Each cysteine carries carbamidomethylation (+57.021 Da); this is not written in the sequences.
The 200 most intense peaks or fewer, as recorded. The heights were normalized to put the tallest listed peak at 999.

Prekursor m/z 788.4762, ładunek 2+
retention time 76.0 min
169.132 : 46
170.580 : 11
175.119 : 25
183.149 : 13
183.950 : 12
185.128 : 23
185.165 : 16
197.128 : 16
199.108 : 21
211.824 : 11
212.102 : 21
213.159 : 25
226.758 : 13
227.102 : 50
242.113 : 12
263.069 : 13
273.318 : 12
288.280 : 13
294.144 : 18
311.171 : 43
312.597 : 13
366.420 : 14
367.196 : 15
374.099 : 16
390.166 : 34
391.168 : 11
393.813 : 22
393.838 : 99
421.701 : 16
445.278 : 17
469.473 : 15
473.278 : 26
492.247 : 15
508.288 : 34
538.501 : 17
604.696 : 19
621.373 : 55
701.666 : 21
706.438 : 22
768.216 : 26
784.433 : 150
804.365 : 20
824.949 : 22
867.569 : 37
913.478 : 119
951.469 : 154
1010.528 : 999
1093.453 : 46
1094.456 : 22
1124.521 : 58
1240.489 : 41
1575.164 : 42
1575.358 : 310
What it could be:
1) NPVLEGVPLLVLANK, 90%
Precursor mass error: -1.1 ppm
From protein: ADP-ribosylation factor-like protein 6 (A0A3Q0KEI7)
Organism: Schistosoma mansoni
Measured neutral mass: 1574.938 Da
Order taken from the database: N1-P2, L4-V7, P8-V11, L12-K15
Annotated peaks: 445.278 (y4); 867.569 (y8); 212.102 (b2); 311.171 (b3); 294.144 (b3-NH3)
Likely also present: VLIM(ox)DTCEDM(ox)IPEYLSFVR, charge 3, m/z 788.37; its peaks: 175.119 (y1); 213.159 (b2); 473.278 (b4); 508.288 (y4); 621.373 (y5); 784.433 (y6); 913.478 (y7); 1010.528 (y8); 1093.453 (b9); 1240.489 (b10)

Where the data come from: Sample origin: Schistosoma mansoni. Experimental condition: material: esophageal fragment of adult worm; time: adult, 45 days after mouse infection. Proteins were cut into peptides with trypsin. The experiment used Q Exactive HF as its mass spectrometer.